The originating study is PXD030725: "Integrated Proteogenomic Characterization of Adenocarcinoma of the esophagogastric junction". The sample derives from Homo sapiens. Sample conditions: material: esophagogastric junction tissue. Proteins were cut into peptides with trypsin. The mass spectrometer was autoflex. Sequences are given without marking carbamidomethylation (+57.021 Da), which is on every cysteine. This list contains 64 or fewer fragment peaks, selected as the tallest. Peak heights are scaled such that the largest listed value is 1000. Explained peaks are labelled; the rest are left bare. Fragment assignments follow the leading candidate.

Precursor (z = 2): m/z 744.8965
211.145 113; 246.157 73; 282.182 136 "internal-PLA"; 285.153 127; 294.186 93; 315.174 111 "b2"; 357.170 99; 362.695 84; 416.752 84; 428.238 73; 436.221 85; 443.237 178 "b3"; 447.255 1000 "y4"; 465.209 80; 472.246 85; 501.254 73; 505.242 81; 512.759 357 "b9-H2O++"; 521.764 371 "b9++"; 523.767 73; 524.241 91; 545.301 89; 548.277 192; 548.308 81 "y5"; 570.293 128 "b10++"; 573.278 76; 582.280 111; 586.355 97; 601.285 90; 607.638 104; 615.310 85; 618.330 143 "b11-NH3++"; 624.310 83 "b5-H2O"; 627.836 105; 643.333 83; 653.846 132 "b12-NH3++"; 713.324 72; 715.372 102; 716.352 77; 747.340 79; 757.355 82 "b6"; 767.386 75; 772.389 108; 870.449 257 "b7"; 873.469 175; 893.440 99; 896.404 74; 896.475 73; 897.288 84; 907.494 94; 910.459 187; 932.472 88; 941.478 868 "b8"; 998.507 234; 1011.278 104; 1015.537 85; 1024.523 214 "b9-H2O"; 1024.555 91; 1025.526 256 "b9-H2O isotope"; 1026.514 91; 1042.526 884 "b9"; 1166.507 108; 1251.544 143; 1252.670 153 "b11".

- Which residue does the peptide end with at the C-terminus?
  Phenylalanine, i.e. F.

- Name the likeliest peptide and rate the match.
  * KWQAQDLATPLAF [99%]

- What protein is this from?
  NAD-dependent protein deacylase sirtuin-5, mitochondrial (SIRT5, Q9NXA8), residues 79 to 91.

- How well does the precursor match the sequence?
  The theoretical m/z is 744.8959, which gives an error of +0.8 ppm.

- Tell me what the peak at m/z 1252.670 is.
  m/z 1252.670 represents b11, namely the first 11 residues (KWQAQDLATPL), charge 1+.